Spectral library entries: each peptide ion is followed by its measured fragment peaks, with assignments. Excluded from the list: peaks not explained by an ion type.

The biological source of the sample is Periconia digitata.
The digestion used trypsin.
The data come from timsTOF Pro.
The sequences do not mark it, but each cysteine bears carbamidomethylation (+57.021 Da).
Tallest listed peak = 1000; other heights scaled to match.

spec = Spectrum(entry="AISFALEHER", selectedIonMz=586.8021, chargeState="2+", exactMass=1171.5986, peaks={988.477: (1000, "y8"), 1172.597: (420, "p"), 754.379: (335, "y6"), 683.338: (291, "y5"), 901.446: (281, "y7"), 570.261: (265, "y4"), 441.216: (69, "y3"), 1101.560: (56, "y9"), 970.468: (28, "y8-H2O"), 998.490: (27, "b9"), 272.156: (25, "b3"), 490.263: (25, "b5"), 736.364: (21, "y6-H2O"), 472.249: (18, "b5-H2O"), 377.691: (18, "y6++"), 485.739: (17, "y8-H2O++"), 401.211: (14, "b4-H2O")})
Confidence: confident, 99%

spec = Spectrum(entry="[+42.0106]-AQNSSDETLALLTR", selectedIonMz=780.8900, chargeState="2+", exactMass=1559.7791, peaks={1319.665: (1000, "y12"), 916.542: (959, "y8"), 1447.745: (824, "y13"), 502.330: (691, "y4"), 1118.579: (568, "y10"), 686.449: (505, "y6"), 772.388: (422, "p-NH3++"), 1031.557: (346, "y9"), 715.874: (332, "y13-NH3++"), 1205.630: (315, "y11"), 988.421: (311, "b9"), 276.168: (290, "y2"), 1100.585: (261, "y10-H2O")})
Confidence: confident, 98%

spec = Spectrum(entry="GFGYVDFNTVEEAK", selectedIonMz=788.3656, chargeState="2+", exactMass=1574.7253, peaks={1052.484: (1000, "y9"), 1575.722: (865, "p"), 1151.551: (832, "y10"), 790.390: (381, "y7"), 937.456: (342, "y8"), 1314.620: (224, "y11"), 496.251: (190, "a5"), 676.336: (171, "y6"), 425.176: (169, "b4"), 639.277: (156, "b6"), 1371.643: (143, "y12"), 524.242: (138, "b5"), 575.303: (99, "y5"), 1034.475: (94, "y9-H2O"), 476.228: (84, "y4"), 779.860: (80, "p-NH3++"), 677.303: (55, "y12-H2O++"), 686.321: (54, "y12++"), 1100.509: (41, "b10"), 621.265: (36, "b6-H2O"), 1341.580: (33, "b12-NH3")})
Confidence: confident, 99%